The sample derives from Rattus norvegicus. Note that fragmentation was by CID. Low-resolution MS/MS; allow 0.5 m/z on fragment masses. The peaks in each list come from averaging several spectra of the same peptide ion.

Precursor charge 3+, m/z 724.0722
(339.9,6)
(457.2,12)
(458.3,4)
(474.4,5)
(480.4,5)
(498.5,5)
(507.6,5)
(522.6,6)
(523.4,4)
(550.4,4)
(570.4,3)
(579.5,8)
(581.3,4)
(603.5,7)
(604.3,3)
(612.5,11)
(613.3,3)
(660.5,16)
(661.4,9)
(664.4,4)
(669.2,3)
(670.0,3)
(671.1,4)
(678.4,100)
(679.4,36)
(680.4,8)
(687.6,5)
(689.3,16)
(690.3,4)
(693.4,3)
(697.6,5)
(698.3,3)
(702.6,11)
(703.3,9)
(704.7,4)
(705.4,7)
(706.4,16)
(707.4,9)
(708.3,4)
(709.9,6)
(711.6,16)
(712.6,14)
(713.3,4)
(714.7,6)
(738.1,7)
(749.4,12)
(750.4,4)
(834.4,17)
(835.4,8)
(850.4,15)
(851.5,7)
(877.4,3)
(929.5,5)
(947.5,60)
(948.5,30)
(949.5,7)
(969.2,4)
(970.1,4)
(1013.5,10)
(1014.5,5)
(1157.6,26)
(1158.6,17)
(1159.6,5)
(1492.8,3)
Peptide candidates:
1) Q[Gln->pyro-Glu]LVRPEQLPIYTAPPLHSK (firm)
Modified residues: cyclisation to pyroglutamate on Q1; Chemical formula: C101H160N26O27; Explained intensity: 70%
Identified fragments:
(339.9,6) = ?
(457.2,12) = ?
(458.3,4) = ?
(474.4,5) = b8 2+
(480.4,5) = b4
(498.5,5) = ?
(507.6,5) = ?
(522.6,6) = ?
(523.4,4) = ?
(550.4,4) = ?
(570.4,3) = b10-H2O 2+
(579.5,8) = b10 2+
(581.3,4) = y5
(603.5,7) = ?
(604.3,3) = ?
(612.5,11) = y11 2+
(613.3,3) = ?
(660.5,16) = ?
(661.4,9) = ?
(664.4,4) = ?
(669.2,3) = ?
(670.0,3) = ?
(671.1,4) = ?
(678.4,100) = y6
(679.4,36) = y6 iso1
(680.4,8) = ?
(687.6,5) = ?
(689.3,16) = b6-NH3
(690.3,4) = b6-NH3 iso1
(693.4,3) = ?
(697.6,5) = ?
(698.3,3) = ?
(702.6,11) = b12-H2O 2+
(703.3,9) = ?
(704.7,4) = ?
(705.4,7) = ?
(706.4,16) = b6
(707.4,9) = b6 iso1
(708.3,4) = ?
(709.9,6) = ?
(711.6,16) = b12 2+
(712.6,14) = ?
(713.3,4) = ?
(714.7,6) = ?
(738.1,7) = ?
(749.4,12) = y7
(750.4,4) = y7 iso1
(834.4,17) = b7
(835.4,8) = b7 iso1
(850.4,15) = y8
(851.5,7) = y8 iso1
(877.4,3) = ?
(929.5,5) = b8-H2O
(947.5,60) = b8
(948.5,30) = b8 iso1
(949.5,7) = ?
(969.2,4) = b17 2+
(970.1,4) = ?
(1013.5,10) = y9
(1014.5,5) = y9 iso1
(1157.6,26) = b10
(1158.6,17) = b10 iso1
(1159.6,5) = ?
(1492.8,3) = b13